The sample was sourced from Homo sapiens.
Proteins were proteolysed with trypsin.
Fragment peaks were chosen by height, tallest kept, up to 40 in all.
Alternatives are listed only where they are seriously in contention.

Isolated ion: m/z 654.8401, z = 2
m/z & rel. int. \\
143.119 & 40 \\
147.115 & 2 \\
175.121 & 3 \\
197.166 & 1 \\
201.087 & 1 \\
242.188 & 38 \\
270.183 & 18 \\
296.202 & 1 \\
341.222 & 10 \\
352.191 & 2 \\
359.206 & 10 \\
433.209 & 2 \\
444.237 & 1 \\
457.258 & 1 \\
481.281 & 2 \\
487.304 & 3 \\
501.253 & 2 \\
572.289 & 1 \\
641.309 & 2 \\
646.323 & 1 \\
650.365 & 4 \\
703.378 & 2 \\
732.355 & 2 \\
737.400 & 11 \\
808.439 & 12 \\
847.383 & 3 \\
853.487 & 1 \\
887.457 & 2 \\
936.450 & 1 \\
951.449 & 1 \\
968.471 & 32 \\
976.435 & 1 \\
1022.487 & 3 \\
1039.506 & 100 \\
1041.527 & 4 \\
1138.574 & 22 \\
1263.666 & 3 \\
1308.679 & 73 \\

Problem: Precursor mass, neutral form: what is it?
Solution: Evaluating 2 × (m/z − 1.00728) gives 1307.666 Da.

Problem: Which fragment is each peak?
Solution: 175.121 is y1 +R | 359.206 is y3 +PS | 487.304 is y4 +K | 650.365 is y5 +Y | 737.400 is y6 +S | 808.439 is y7 +A | 968.471 is y8 +C[Carbamidomethyl] | 1039.506 is y9 +A | 1138.574 is y10 +V | 270.183 is b2 +[Carbamidomethyl]-IV | 341.222 is b3 +A | 501.253 is b4 +C[Carbamidomethyl] | 572.289 is b5 +A | 951.449 is y8-NH3 | 1022.487 is y9-NH3 | 641.309 is b6-H2O | 143.119 is a1 | 242.188 is a2 | 1308.679 is prec

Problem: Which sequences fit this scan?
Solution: [Carbamidomethyl]-IVAC[Carbamidomethyl]ASYKPSR
Conf.: probable

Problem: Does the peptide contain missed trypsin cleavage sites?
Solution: None.

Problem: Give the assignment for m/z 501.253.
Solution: Identity of m/z 501.253: b4 - the first 4 residues (IVAC), charge 1+.

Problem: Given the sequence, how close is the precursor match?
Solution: Referenced to the computed m/z of 654.8401, the error is 0.0 ppm.